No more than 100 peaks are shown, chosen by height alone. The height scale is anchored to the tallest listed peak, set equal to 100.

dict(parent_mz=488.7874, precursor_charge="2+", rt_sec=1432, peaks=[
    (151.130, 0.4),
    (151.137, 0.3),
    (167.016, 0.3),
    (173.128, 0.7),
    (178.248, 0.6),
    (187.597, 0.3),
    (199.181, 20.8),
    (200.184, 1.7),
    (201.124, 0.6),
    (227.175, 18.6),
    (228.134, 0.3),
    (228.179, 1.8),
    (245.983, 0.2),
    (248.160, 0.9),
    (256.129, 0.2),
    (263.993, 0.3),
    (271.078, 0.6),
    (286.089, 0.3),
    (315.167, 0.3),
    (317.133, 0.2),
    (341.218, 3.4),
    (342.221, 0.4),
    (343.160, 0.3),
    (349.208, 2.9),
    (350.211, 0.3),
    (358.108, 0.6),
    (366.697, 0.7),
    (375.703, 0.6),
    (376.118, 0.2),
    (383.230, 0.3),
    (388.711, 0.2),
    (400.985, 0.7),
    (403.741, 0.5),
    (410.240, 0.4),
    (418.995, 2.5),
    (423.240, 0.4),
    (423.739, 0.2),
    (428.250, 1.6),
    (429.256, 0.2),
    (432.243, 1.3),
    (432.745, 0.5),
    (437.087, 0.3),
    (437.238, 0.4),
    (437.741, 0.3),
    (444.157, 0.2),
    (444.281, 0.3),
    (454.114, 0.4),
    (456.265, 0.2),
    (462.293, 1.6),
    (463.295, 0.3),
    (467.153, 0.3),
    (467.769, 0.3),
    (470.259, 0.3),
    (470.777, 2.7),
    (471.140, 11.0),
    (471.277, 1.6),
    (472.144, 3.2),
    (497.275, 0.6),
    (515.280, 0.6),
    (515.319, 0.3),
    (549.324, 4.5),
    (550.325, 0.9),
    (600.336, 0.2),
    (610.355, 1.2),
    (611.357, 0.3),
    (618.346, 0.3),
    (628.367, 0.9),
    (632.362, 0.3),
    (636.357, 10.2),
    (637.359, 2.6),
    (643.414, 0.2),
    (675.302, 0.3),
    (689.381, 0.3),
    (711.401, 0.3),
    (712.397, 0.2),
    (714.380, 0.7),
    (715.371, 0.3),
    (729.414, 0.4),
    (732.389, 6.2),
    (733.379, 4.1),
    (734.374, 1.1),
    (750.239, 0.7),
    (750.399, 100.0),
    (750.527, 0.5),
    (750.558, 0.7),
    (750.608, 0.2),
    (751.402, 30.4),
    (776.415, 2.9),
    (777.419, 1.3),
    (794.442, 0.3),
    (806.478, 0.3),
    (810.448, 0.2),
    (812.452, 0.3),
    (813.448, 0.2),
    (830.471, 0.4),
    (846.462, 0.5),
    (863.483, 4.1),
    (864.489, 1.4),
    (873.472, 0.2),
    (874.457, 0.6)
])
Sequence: IINSSITTK
Confidence: 0.99
Mods: none; Theoretical neutral mass: 975.5601 Da; Intensity explained: 73%; Cleavages seen: 7 of 8; Protein's organism: Homo sapiens; Residues whose order the peaks leave open: T8-K9
Peak assignments: 750.40 y7, 199.18 a2, 227.18 b2, 636.36 y6, 732.39 y7-H2O, 549.32 y5, 733.38 y7-NH3, 863.48 y8, 341.22 b3, 349.21 y3, 637.36 y6 isotope, 228.18 b2 isotope, 200.18 a2 isotope, 462.29 y4, 428.25 b4, 864.49 y8 isotope, 432.24 y8++, 610.36 b6-H2O, 550.33 y5 isotope, 248.16 y2, 628.37 b6, 173.13 SI-CO internal, 366.70 y7-H2O++, 497.28 b5-H2O, 201.12 SI internal, 515.28 b5, 375.70 y7++, 432.75 y8++ isotope, 846.46 y8-NH3, 342.22 b3 isotope, 423.24 y8-H2O++, 729.41 b7, 410.24 b4-H2O, 228.13 IN internal, 812.45 b8-H2O, 611.36 b6-H2O isotope, 463.30 y4 isotope, 444.28 y4-H2O, 350.21 y3 isotope, 711.40 b7-H2O, 618.35 y6-H2O, 315.17 INS internal, 429.26 b4 isotope, 423.74 y8-H2O++ isotope

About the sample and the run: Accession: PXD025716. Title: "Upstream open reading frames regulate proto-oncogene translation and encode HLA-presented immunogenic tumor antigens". This one is from Homo sapiens. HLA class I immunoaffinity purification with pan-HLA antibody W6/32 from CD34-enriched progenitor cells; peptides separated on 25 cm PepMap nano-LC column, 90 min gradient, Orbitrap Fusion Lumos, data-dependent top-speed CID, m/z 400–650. Experimental condition: material: CD34-enriched hematopoietic progenitor cells from mobilized blood; clinical group: benign (no hematological malignancy); extract: HLA class I peptides (W6/32 immunoaffinity); method: nano-LC-MS/MS, Orbitrap Fusion Lumos, CID, positive. Sample preparation did not include digestion with a protease. Method used for fragmentation: CID.